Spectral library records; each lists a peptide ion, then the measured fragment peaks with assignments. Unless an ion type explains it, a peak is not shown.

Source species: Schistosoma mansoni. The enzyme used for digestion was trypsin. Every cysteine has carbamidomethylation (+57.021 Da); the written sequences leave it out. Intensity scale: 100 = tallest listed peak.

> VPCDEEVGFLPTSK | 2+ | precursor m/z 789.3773
120.0809 | 21 Imm-F / 129.1024 | 30 y1-H2O / 130.0864 | 12 y1-NH3 / 133.0427 | 8 Imm-C(cam) / 147.1125 | 21 y1
169.1332 | 16 a2 / 197.1284 | 15 b2 / 234.1442 | 23 y2 / 268.1288 | 10 internal-EVG-H2O / 286.1397 | 6 internal-EVG
317.1836 | 13 y3-H2O / 335.1914 | 15 y3 / 358.2118 | 4 internal-FLP / 373.1166 | 29 internal-PCD / 405.1055 | 7 internal-CDE
414.2346 | 18 y4-H2O / 432.2446 | 100 y4 / 502.1593 | 19 internal-PCDE / 534.1498 | 5 internal-CDEE / 545.3283 | 19 y5
631.2009 | 22 internal-PCDEE / 702.2761 | 6 a6 / 730.2690 | 15 b6 / 749.4161 | 32 y7 / 848.4885 | 11 y8
886.3618 | 4 b8 / 977.5316 | 7 y9 / 1106.5635 | 10 y10 / 1221.6028 | 8 y11 / 1222.5967 | 9 y11 M+1
1381.6332 | 14 y12 / 1478.6844 | 20 y13
P(correct): 0.99

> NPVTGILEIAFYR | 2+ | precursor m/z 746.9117
120.0808 | 73 Imm-F / 136.0754 | 100 Imm-Y / 175.1183 | 65 y1 / 195.0749 | 8 b2-NH3 / 212.1028 | 15 b2
280.1650 | 5 internal-PVT-H2O / 293.1600 | 8 b3-H2O / 294.1442 | 24 b3-NH3 / 298.1768 | 3 internal-PVT / 311.1703 | 14 b3
321.1553 | 4 y2-NH3 / 338.1794 | 4 y2 / 356.2179 | 3 internal-ILE / 452.2136 | 3 b5-NH3 / 485.2501 | 4 y3
556.2874 | 6 y4 / 669.3726 | 15 y5 / 798.4153 | 16 y6 / 911.4962 | 32 y7 / 1081.6001 | 33 y9
1182.6490 | 66 y10 / 1281.7050 | 11 y11
P(correct): 0.99

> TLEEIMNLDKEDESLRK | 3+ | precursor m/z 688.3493
147.1124 | 5 y1 / 187.1443 | 100 a2 / 200.1390 | 3 y3-NH3^2+ / 215.1388 | 27 b2 / 228.1339 | 4 internal-NL
243.1341 | 5 internal-LE / 246.0907 | 4 internal-MN / 259.0925 | 15 internal-EE / 326.1716 | 3 b3-H2O / 354.1677 | 3 internal-LEE-H2O
372.1761 | 6 internal-LEE / 473.2224 | 3 b4 / 632.3730 | 8 y5 / 876.4425 | 14 y7 / 1004.5395 | 9 y8
1119.5557 | 22 y9 / 1232.6523 | 6 y10 / 1346.6837 | 6 y11
P(correct): 0.99

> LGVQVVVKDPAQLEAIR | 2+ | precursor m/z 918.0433
171.1126 | 2 b2 / 175.1189 | 5 y1 / 200.1397 | 1 internal-VQ-CO / 228.1342 | 8 internal-VQ / 270.1810 | 6 b3
285.1561 | 5 internal-GVQ / 297.1561 | 2 internal-PAQ / 327.2032 | 4 internal-VQV / 359.2403 | 6 y3 / 381.2141 | 2 b4-NH3
384.2252 | 6 internal-GVQV / 398.2400 | 14 b4 / 469.3136 | 7 a5 / 480.2828 | 4 b5-NH3 / 488.2866 | 1 y4
497.3077 | 11 b5 / 568.3828 | 1 a6 / 596.3775 | 7 b6 / 610.3183 | 1 internal-PAQLEA / 897.5160 | 100 y8
938.5685 | 6 b9 / 1012.5428 | 27 y9 / 1140.6338 | 34 y10 / 1239.7050 | 46 y11 / 1338.7737 | 40 y12
1437.8330 | 10 y13 / 1835.0706 | 11 p
P(correct): 0.99